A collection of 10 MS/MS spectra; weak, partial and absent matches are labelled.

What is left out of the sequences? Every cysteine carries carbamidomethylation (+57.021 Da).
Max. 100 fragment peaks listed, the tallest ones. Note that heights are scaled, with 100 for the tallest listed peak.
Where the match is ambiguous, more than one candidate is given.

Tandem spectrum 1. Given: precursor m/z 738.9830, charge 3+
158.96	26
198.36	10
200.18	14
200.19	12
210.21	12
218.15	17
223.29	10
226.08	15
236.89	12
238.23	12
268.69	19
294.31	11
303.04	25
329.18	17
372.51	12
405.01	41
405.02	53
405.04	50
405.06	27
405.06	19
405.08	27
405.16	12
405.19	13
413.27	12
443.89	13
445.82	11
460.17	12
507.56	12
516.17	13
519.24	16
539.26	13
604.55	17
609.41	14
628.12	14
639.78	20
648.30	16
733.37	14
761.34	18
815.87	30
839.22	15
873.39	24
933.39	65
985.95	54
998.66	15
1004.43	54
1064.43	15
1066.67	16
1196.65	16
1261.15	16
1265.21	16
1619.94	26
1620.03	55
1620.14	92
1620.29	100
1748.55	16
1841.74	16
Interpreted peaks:
218.15  y_2+
329.18  y_3-H2O+
519.24  y_5+
761.34  y_7+
815.87  y_16++
873.39  y_17++
933.39  y_9+
1004.43  y_10+
Ranked matches:
1. S[Phospho]SSKDSRPSQAAGDNQGDEAK | tentative
2. SS[Phospho]SKDSRPSQAAGDNQGDEAK | doubtful
3. SSS[Phospho]KDSRPSQAAGDNQGDEAK | doubtful
Too few site-determining ions to place the modification firmly.
Species: Homo sapiens

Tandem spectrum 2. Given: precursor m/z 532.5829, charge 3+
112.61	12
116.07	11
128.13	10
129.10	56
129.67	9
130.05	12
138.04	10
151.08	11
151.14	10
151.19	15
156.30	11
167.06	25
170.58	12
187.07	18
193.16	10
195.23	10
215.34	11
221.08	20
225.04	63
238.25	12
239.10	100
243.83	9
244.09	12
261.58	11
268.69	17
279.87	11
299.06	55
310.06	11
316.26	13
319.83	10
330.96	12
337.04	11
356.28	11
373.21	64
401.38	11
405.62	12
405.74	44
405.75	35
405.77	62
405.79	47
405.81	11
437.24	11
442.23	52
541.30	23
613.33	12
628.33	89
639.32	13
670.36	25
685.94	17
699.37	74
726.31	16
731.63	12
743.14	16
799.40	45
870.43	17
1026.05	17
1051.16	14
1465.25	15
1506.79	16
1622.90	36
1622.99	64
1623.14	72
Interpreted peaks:
129.10  y_1-H2O+
244.09  internal-GEG
373.21  y_3+
442.23  y_4-H3PO4+
541.30  y_5-H3PO4+
613.33  b_7+
628.33  y_6-H3PO4+
670.36  b_8+
699.37  y_7-H3PO4+
726.31  y_6+
799.40  b_9+
870.43  b_10+
Ranked matches:
1. KLGAGEGGEASVS[Phospho]PEK | fairly confident
Species: Homo sapiens

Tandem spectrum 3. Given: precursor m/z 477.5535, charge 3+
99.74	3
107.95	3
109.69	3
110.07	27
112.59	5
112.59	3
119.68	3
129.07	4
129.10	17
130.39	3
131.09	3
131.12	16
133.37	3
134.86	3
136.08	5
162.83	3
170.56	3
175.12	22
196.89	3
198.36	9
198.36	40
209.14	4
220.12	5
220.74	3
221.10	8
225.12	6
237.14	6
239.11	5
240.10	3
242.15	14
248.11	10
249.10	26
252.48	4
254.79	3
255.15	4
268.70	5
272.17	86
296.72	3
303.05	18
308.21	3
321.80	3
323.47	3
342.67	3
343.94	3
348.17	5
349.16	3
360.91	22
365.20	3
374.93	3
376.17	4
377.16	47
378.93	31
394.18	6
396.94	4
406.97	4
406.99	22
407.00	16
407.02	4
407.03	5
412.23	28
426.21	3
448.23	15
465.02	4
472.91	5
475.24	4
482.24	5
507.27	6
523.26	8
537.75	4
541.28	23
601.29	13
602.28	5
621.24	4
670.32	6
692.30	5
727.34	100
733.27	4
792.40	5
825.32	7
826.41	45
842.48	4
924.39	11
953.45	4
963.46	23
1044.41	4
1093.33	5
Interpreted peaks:
110.07  H immonium
175.12  y_1+
209.14  internal-HV-CO
225.12  b_2-NH3+
237.14  internal-HV
242.15  b_2+
255.15  y_2-NH3+
272.17  y_2+
365.20  internal-QHV
394.18  internal-QQH
412.23  y_4-H3PO4+
482.24  y_9-H3PO4++
507.27  b_4+
541.28  y_5-H3PO4+
621.24  y_5-H2O+
670.32  y_6-H3PO4+
727.34  y_7-H3PO4+
792.40  b_7+
825.32  y_7+
826.41  y_8-H3PO4+
924.39  y_8+
963.46  y_9-H3PO4+
Ranked matches:
1. IQQHVGEEAS[Phospho]PR | confident
Species: Homo sapiens

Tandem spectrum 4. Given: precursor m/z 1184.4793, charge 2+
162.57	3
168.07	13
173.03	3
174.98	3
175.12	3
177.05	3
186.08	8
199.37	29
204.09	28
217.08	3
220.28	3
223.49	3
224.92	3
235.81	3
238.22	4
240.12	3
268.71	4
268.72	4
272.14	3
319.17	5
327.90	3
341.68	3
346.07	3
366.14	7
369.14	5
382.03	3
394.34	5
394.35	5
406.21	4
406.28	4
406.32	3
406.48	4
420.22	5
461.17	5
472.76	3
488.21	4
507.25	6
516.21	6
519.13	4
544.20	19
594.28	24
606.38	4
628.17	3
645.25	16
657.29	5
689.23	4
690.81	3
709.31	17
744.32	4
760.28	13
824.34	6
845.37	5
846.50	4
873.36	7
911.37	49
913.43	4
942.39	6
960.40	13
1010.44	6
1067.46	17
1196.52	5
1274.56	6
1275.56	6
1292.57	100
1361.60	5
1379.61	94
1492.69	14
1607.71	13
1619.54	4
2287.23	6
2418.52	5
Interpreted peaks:
175.12  y_1+
217.08  b_2+
319.17  y_3+
420.22  y_4+
507.25  y_5+
594.28  y_6+
709.31  y_7+
824.34  y_8+
911.37  y_9+
1010.44  y_10+
1067.46  y_11+
1274.56  y_13-H2O+
1275.56  y_13-H2O+ M+1
1292.57  y_13+
1361.60  y_14-H2O+
1379.61  y_14+
1492.69  y_15+
1607.71  y_16+
Ranked matches:
1. DTTS[Phospho]FEDISPQGVSDDSSTGSR | tentative
2. DTT[Phospho]SFEDISPQGVSDDSSTGSR | doubtful
Too few site-determining ions to place the modification firmly.
Species: Homo sapiens

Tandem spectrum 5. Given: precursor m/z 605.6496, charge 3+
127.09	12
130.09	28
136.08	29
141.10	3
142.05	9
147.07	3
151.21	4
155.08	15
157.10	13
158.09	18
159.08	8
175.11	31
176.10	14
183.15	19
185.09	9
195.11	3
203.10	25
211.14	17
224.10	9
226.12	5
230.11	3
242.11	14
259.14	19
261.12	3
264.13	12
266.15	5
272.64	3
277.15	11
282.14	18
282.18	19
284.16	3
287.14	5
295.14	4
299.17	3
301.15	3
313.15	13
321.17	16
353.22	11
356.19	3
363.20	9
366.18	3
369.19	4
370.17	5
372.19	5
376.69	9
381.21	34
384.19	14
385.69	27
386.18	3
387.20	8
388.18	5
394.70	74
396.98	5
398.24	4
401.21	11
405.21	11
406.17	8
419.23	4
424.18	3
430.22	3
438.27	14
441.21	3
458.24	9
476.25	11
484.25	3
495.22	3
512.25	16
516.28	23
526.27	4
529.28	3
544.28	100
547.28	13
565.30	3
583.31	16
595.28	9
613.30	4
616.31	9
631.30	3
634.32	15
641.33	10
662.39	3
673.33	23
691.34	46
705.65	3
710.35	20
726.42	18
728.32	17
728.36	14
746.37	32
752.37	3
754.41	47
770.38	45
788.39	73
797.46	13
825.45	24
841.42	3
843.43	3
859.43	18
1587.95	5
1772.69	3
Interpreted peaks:
130.09  y_1-NH3+
230.11  a_2+
272.64  b_5++
284.16  y_3-NH3+
301.15  b_6++
385.69  y_8-H2O++
386.18  y_8-NH3++
394.70  y_8++
430.22  y_9++
770.38  y_8-H2O+
788.39  y_8+
841.42  y_9-H2O+
859.43  y_9+
Ranked matches:
1. QEAKSGILEAAGFPDPGK | doubtful

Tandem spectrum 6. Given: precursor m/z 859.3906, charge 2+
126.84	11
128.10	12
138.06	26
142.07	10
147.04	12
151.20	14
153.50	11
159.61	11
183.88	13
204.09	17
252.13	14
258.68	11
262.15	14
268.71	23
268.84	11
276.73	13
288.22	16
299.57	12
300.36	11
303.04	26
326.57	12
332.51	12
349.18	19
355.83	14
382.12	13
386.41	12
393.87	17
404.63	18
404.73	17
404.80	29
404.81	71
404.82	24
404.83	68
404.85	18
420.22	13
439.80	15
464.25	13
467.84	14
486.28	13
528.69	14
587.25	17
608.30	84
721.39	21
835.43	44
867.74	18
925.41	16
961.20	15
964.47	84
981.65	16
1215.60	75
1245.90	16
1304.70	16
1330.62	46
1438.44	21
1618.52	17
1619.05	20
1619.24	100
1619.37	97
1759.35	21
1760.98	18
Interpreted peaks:
262.15  y_2+
349.18  y_3+
420.22  y_4+
608.30  y_6+
721.39  y_7+
835.43  y_8+
964.47  y_9+
Ranked matches:
1. ASIDS[Phospho]SLENLSTASSR | leaning
2. ASIDSS[Phospho]LENLSTASSR | doubtful
3. AS[Phospho]IDSSLENLSTASSR | doubtful
Too few site-determining ions to place the modification firmly.
Species: Homo sapiens

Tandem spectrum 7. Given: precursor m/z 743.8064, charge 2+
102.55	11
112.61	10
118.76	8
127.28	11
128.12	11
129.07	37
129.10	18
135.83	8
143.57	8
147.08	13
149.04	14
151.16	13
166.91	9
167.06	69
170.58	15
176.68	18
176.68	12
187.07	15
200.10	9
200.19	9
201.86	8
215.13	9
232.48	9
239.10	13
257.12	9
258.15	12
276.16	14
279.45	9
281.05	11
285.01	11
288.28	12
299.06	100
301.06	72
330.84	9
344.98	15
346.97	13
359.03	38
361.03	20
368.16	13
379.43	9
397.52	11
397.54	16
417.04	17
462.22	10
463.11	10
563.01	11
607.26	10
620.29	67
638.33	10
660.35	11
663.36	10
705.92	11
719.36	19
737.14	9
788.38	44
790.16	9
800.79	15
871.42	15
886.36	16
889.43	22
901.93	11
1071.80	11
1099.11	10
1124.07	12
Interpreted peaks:
129.07  b_2+
129.10  y_1-H2O+
200.10  b_3+
257.12  b_4+
258.15  y_2-H2O+
276.16  y_2+
368.16  b_5-H2O+
462.22  y_4+
620.29  y_6+
719.36  y_7+
788.38  y_8-H3PO4+
886.36  y_8+
889.43  y_9-H3PO4+
Ranked matches:
1. GAAGENTS[Phospho]VSAGEEK | confident
Species: Homo sapiens

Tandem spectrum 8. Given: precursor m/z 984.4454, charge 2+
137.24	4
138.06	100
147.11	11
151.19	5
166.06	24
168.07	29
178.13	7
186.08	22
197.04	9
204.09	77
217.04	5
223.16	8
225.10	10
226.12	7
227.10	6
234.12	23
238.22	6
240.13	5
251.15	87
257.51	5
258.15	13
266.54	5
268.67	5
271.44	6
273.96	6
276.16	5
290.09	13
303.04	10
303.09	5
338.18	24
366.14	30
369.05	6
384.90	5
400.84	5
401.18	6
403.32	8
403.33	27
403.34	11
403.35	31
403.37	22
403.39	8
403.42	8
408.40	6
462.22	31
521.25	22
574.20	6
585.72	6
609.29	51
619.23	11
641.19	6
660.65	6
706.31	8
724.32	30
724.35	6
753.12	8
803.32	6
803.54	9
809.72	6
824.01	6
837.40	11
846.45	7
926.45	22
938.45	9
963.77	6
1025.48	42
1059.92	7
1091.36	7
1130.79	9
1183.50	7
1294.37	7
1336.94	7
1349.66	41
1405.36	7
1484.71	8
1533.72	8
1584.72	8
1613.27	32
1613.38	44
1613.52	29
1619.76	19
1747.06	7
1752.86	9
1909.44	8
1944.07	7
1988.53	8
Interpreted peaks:
147.11  y_1+
223.16  a_2+
251.15  b_2+
258.15  y_2-H2O+
276.16  y_2+
338.18  b_3+
462.22  y_4+
521.25  b_5-H3PO4+
609.29  y_5+
619.23  b_5+
706.31  y_6-H2O+
724.32  y_6+
837.40  y_7+
938.45  y_8+
1025.48  y_9+
1349.66  y_12+
1619.76  y_15-H3PO4+
Ranked matches:
1. LHSS[Phospho]NPNLSTLDFGEEK | fairly confident
2. LHS[Phospho]SNPNLSTLDFGEEK | doubtful
Too few site-determining ions to place the modification firmly.
Species: Homo sapiens

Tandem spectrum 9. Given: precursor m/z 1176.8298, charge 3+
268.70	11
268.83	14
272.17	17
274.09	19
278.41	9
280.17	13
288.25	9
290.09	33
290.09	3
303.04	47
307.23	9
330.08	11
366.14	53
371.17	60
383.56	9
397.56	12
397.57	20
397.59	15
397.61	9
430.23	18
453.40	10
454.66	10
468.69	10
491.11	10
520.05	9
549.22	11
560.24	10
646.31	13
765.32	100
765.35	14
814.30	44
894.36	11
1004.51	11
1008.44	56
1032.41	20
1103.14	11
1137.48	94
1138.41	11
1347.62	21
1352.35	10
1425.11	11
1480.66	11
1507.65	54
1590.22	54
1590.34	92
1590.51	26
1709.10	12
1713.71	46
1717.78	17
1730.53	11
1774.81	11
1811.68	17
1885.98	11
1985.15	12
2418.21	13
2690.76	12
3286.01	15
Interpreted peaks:
371.17  internal-PLC
430.23  y_4+
560.24  b_11-H2O++
646.31  y_6+
765.32  y_15-H3PO4++
765.35  b_8+
814.30  y_15++
1008.44  b_10+
1032.41  y_10-H3PO4+
1137.48  b_11+
1347.62  b_13+
1507.65  b_14+
1713.71  y_17-H3PO4+
1717.78  b_16+
1811.68  y_17+
Ranked matches:
1. AGADIHAENEEPLCPLPSPPTSDSDS[Phospho]DSEGPEK | tentative
2. AGADIHAENEEPLCPLPSPPTSDS[Phospho]DSDSEGPEK | doubtful
Too few site-determining ions to place the modification firmly.
Species: Homo sapiens

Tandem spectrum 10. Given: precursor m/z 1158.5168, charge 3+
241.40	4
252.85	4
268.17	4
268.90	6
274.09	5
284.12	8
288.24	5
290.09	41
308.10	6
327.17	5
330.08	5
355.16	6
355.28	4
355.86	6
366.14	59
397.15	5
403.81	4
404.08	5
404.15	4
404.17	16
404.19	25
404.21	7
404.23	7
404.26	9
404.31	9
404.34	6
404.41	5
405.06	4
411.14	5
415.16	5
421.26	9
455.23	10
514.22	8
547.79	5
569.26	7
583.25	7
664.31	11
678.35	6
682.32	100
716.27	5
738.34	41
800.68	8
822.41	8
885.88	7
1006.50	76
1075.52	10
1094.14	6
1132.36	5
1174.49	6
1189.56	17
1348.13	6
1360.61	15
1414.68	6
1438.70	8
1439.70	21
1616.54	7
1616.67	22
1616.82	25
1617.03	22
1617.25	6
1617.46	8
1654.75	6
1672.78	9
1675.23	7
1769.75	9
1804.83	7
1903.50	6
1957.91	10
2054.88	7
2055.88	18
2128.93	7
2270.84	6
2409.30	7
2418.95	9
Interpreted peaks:
268.17  internal-PAV
284.12  internal-DPA
327.17  internal-PTQ
355.16  internal-PEQ
397.15  b_5-H2O+
404.23  y_3-NH3+
415.16  b_5+
421.26  y_3+
455.23  y_8++
569.26  internal-PADPST
583.25  b_7+
664.31  b_8-H2O+
678.35  y_5+
682.32  b_8+
822.41  y_7+
1006.50  y_9+
1075.52  y_10-H3PO4+
1189.56  y_11-H3PO4+
1769.75  y_15+
2054.88  y_18+
Ranked matches:
1. GGQGDPAVPTQQPADPSTPEQQNS[Phospho]PSGSEQFVR | fairly confident
Species: Homo sapiens

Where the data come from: Derived from Homo sapiens. The protein sample was treated with trypsin for digestion. Measured on Q Exactive HF (CID).